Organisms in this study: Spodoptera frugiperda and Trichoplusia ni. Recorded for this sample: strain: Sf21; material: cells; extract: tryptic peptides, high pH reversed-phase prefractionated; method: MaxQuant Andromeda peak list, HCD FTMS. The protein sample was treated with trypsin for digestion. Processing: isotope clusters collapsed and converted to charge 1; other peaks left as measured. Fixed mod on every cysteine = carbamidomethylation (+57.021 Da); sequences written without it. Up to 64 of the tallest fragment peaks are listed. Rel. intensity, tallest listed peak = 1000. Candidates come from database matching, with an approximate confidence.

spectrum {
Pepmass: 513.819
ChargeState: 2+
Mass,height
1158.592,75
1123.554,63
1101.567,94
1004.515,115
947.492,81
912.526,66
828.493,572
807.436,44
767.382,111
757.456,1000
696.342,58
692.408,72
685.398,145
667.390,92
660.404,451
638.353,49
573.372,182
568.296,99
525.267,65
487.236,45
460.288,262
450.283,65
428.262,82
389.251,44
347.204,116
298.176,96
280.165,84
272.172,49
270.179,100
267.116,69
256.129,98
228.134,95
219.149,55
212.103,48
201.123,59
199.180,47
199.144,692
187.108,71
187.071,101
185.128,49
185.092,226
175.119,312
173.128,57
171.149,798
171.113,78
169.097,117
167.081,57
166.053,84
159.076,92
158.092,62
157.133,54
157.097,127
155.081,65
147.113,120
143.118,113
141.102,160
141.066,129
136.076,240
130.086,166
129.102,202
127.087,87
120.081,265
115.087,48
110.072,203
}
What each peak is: AP-CO internal = 141.102, VA-CO internal = 143.118, PS-CO internal = 157.097, y1-NH3+ = 158.092, PS-H2O internal = 167.081, AP internal = 169.097, VA internal = 171.113, a2+ = 171.149, SI-CO internal = 173.128, y1+ = 175.119, PS internal = 185.092, b2+ = 199.144, SI internal = 201.123, APS internal = 256.129, b3+ = 270.179, PSI-H2O internal = 280.165, PSI internal = 298.176, y3+ = 347.204, y4+ = 460.288, y5+ = 573.372, y6+ = 660.404, y7+ = 757.456, y8+ = 828.493
ID: VVAPSIITAR, probability 99%
Modifications: none
Formula: C46H83N13O13
Share of listed intensity explained: 60%
Bonds covered: 7 of 9
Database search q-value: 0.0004
From protein: Transmembrane protein 188 (LOC118272624, A0A2H1W758)
Taxon: Spodoptera frugiperda
Observed mass: 1025.623 Da
Order taken from the database: T8-A9